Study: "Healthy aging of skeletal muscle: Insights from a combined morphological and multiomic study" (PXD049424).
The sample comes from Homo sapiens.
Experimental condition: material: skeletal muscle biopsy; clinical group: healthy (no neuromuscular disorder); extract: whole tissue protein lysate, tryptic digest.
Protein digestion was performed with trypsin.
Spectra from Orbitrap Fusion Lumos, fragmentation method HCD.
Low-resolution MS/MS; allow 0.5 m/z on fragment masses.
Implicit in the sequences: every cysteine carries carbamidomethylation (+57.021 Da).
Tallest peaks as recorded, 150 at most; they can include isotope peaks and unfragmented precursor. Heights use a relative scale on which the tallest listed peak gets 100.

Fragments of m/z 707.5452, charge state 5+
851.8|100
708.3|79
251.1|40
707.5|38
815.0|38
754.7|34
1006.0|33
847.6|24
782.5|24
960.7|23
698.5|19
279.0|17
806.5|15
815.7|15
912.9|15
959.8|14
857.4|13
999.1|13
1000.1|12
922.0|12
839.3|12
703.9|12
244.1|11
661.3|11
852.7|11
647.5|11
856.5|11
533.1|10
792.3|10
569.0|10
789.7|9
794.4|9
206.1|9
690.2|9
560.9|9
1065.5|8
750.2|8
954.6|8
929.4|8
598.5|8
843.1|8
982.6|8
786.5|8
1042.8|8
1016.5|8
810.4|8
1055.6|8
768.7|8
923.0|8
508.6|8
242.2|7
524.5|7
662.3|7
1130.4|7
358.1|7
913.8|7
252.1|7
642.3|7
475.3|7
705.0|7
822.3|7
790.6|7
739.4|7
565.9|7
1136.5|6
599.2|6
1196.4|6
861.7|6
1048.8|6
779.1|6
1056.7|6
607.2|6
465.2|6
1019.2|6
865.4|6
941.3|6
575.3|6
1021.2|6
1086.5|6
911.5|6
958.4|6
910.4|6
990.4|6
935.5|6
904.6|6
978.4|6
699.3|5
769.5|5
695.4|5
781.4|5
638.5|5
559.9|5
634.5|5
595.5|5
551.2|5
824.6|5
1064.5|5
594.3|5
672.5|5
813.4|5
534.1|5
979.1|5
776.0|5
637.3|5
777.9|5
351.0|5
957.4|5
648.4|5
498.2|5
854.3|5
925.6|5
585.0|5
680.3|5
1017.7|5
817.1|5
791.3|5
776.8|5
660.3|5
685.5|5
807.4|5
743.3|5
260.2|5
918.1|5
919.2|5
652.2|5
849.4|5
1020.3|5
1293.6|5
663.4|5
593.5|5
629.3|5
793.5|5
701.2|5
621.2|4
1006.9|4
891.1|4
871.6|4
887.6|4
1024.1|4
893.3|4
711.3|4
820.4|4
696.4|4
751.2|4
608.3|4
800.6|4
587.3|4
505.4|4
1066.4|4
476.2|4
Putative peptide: MFLQHGCNEILRPDMLTALYNSHMWSQIK [99%]
Chemical formula: C156H241N43O43S4
Explained intensity: 17%
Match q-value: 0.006
From protein: Nebulin (NEB, P20929)
Location: 7113-7141
Organism: Homo sapiens
Precursor neutral mass: 3532.690 Da
Stretches of unproven order: M1-F2, L3-Q4, H5-E9, I10-M15, L16-L19, Y20-N21, S26-Q27, I28-K29
Annotation:
- 251.1: a2
- 260.2: y2
- 279.0: b2
- 475.3: y4
- 647.5: y10++
- 661.3: y5
- 792.3: y6
- 793.5: y6 13C
- 806.5: y20+++
- 847.6: b14-H2O++
- 856.5: b14++ or b7-H2O
- 857.4: b7-NH3
- 922.0: b15++
- 929.4: y7
- 1006.0: y25+++
- 1016.5: y8
- 1293.6: y10